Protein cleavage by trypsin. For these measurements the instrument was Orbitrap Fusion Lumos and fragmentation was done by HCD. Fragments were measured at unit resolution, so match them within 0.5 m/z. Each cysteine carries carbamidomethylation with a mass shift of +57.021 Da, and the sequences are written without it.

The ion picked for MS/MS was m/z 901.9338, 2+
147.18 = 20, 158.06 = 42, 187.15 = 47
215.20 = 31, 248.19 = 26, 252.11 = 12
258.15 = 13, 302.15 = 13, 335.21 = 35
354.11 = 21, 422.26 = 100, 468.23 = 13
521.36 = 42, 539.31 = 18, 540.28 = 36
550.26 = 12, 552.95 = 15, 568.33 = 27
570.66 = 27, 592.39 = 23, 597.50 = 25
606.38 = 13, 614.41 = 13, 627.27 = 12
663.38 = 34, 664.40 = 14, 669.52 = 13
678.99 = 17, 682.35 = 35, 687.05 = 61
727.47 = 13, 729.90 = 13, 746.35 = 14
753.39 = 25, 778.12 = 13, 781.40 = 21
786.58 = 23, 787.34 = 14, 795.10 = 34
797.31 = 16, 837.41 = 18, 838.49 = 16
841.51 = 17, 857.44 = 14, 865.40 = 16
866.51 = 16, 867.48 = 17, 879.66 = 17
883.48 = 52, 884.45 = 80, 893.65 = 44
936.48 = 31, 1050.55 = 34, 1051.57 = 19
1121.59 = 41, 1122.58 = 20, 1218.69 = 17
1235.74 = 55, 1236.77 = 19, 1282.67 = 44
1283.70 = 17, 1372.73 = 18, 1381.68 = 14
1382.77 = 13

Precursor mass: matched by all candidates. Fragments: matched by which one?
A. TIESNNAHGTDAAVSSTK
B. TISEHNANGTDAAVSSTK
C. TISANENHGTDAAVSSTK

Option: B; peptide: TISEHNANGTDAAVSSTK.

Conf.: very high, 99%
Labelled peaks: y1 = 147.18, a2 = 187.15, b2 = 215.20, y2 = 248.19, b3 = 302.15, y3 = 335.21, y4 = 422.26, y5 = 521.36, a5 = 540.28, b5-H2O = 550.26, b5 = 568.33, y6 = 592.39, b12^2 = 606.38, y7 = 663.38, b6 = 682.35, y14^2 = 687.05, b7 = 753.39, y16^2 = 795.10, b8 = 867.48, y10 = 936.48, y11 = 1050.55, y11+i = 1051.57, y12 = 1121.59, y12+i = 1122.58, y13 = 1235.74, y13+i = 1236.77, b13 = 1282.67, b13+i = 1283.70, y14 = 1372.73, b14 = 1381.68, b14+i = 1382.77